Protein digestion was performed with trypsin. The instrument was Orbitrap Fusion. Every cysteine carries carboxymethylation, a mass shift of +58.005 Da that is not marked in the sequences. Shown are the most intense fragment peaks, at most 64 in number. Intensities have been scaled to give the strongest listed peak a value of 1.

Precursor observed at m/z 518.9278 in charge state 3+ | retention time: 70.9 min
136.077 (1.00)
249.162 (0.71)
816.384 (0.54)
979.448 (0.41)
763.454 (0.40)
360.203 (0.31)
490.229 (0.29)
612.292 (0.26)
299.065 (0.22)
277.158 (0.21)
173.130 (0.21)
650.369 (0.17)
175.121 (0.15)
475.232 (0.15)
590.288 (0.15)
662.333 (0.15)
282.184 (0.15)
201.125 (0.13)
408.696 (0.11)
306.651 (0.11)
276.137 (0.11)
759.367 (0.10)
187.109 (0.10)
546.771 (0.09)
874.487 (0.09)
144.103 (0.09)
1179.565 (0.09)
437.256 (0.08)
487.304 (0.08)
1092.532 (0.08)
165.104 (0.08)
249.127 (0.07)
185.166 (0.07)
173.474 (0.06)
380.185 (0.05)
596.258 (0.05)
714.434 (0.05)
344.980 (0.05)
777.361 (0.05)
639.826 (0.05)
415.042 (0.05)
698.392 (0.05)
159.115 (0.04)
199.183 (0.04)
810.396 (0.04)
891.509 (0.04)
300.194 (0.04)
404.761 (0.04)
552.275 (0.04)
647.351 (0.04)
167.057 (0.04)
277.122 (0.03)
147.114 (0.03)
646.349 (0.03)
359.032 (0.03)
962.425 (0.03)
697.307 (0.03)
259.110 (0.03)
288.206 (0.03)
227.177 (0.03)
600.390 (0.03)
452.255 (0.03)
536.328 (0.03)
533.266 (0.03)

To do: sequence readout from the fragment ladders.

Precursor (3+) at m/z 518.9278: neutral mass 1553.762 Da.

For the y series, read from the C-terminus and start from water plus a proton (19.018):
y1 175.121: +156.103 = R
y3 360.203: +185.082 = possibly A + N, or G + Q
y4 475.232: +115.029 = D
y5 612.292: +137.060 = H
y6 759.367: +147.075 = F
y7 816.384: +57.017 = G
y8 979.448: +163.064 = Y
y9 1092.532: +113.084 = L/I
y10 1179.565: +87.033 = S
Remainder from the last y ion to MH+: 375.20 = a gap of unknown composition

What the steps support is [375.20]SLYGFHD[185.082]R; they leave the rest open. Any L could be I.

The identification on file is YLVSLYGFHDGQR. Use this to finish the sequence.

YLV weighs 375.216, for the gap of 375.20.
GQ weighs 185.080, for the gap of 185.082.
Calculated mass 1553.763 Da; observed 1553.762 Da.

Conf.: 0.99
Peaks accounted for: 175.12 y1; 360.20 y3; 475.23 y4; 612.29 y5; 306.65 y5++; 759.37 y6; 380.19 y6++; 816.38 y7; 408.70 y7++; 979.45 y8; 490.23 y8++; 1092.53 y9; 546.77 y9++; 1179.57 y10; 590.29 y10++; 639.83 y11++; 277.16 b2; 962.43 y8-NH3; 249.16 a2; 159.12 internal-VS-CO; 173.13 internal-SL-CO; 187.11 internal-VS; 201.13 internal-SL; 282.18 internal-LVS-H2O; 300.19 internal-LVS; 136.08 Y immonium